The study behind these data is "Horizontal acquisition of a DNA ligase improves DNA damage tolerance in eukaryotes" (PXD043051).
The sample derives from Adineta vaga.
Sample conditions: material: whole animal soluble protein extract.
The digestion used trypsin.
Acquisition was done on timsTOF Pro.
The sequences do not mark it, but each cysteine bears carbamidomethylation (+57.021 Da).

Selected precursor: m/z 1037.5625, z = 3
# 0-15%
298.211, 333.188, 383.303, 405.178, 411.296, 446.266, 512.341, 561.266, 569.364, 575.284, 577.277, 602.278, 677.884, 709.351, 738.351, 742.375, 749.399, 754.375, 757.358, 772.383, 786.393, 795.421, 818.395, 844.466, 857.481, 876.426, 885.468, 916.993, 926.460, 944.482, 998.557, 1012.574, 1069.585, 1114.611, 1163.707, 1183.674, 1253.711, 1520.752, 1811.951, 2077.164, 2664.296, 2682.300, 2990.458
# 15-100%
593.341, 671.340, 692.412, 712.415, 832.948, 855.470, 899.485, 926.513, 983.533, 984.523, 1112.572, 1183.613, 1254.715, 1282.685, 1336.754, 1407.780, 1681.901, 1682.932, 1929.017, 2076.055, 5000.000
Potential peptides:
* VALITGGSDGIGLATAQRFVAEGAYVFITGR 0.90
Mods: none
Monoisotopic mass: 3109.6560 Da
Matched intensity: 49%
Backbone bonds with an ion: 12 of 30
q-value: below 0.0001
Neutral mass: 3109.666 Da
What each peak is: {"y9": 983.533, "y11": 1183.613, "y10": 1112.572, "y5": 593.341, "b18": 1681.901, "y6": 692.412, "y7": 855.470, "y8": 926.513, "y12": 1282.685, "b18-17^2+": 832.948, "b11": 984.523, "internal ALI": 298.211, "b19-17": 1811.951, "y3": 333.188, "y4": 446.266}